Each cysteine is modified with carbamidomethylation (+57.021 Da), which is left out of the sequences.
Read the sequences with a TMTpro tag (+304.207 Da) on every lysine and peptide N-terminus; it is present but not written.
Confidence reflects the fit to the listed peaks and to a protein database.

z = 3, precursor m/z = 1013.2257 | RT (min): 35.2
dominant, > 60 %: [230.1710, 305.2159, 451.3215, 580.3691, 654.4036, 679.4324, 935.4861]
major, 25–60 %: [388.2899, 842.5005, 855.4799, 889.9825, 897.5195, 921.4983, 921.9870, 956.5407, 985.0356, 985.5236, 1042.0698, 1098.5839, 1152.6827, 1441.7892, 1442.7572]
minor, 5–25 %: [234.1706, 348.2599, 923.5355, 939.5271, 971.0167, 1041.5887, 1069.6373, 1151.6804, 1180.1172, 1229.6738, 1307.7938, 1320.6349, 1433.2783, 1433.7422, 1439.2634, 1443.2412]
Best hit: KLRGEDGESECVINYVEK
Assignment confidence: 99%
Modifications: only the fixed ones | Chemical formula: C113[13C]21H220N28[15N]6O42S | Theoretical neutral mass: 3036.6372 Da | Error: +6.0 ppm | Organism: Mus musculus
Explained peaks:
305.2159 tag ion
451.3215 y1
580.3691 y2
654.4036 b6++
679.4324 y3
842.5005 y4
855.4799 b10++
935.4861 b11++
939.5271 y5-NH3
956.5407 y5
985.0356 b12++
1069.6373 y6
1098.5839 b14++
1151.6804 y7-NH3
1180.1172 b15++
1307.7938 b6

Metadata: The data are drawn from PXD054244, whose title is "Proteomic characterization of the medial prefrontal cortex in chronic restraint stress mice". Sample origin: Mus musculus. Conditions of this sample: material: medial prefrontal cortex. Proteins were subjected to digestion with trypsin. Note that the instrument was Orbitrap Fusion Lumos.